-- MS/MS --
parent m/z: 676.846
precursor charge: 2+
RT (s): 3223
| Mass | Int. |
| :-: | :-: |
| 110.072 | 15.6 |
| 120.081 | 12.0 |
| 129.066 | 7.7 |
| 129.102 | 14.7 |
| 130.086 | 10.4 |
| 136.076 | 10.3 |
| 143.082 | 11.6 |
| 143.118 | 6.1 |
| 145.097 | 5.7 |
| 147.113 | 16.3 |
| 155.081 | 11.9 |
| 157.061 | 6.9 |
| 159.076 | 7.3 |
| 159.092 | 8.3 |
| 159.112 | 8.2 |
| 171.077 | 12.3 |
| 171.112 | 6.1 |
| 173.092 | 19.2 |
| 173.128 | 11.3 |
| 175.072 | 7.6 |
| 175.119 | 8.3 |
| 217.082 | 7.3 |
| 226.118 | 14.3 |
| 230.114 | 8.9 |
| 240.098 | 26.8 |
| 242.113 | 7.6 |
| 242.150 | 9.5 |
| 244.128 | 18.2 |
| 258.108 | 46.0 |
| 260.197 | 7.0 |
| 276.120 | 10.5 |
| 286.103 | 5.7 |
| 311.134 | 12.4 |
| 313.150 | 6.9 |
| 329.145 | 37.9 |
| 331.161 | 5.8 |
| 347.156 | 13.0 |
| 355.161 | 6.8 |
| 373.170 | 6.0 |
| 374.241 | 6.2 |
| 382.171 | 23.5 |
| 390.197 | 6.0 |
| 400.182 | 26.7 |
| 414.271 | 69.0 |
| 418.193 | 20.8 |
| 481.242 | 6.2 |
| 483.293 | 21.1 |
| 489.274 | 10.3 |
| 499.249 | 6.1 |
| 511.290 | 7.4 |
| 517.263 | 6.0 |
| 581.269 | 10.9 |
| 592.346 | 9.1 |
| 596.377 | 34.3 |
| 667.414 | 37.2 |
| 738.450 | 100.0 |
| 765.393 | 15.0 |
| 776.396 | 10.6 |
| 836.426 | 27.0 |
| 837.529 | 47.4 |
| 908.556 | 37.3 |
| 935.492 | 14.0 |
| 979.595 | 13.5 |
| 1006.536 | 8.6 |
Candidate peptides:
  SSTAAVAAIS[Phospho]PGIK (very strong, 99%)
Chemical formula: C55H98N15O22P | Calculated mass: 1351.6748 Da | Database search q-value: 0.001 | Source protein: Chromosomal protein D1 (D1, P22058) | Protein positions: 21-34 | Organism: Drosophila melanogaster | Residues the ladder does not order: A8-I9, P11-G12
Fragment ions:
  147.113 y1
  260.197 y2
  414.271 y4
  581.269 y5
  765.393 y7
  836.426 y8
  935.492 y9
  1006.536 y10
  175.072 b2
  276.120 b3
  347.156 b4
  418.193 b5
  517.263 b6
  129.102 y1-H2O
  130.086 y1-NH3
  483.293 y5-H3PO4
  596.377 y6-H3PO4
  667.414 y7-H3PO4
  738.450 y8-H3PO4
  908.556 y10-H3PO4
  979.595 y11-H3PO4
  157.061 b2-H2O
  258.108 b3-H2O
  329.145 b4-H2O
  400.182 b5-H2O
  499.249 b6-H2O
  390.197 a5
  143.082 int(AA)
  143.118 int(AV-CO)
  145.097 int(TA-CO)
  155.081 int(PG)
  171.112 int(AV)
  173.092 int(TA)
  226.118 int(TAA-H2O)
  242.150 int(AAV)
  244.128 int(TAA)
  331.161 int(STAA)

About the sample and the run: This sample is of Drosophila melanogaster origin. Proteins were cut into peptides with trypsin. Fragmentation by HCD; spectra measured on Q Exactive.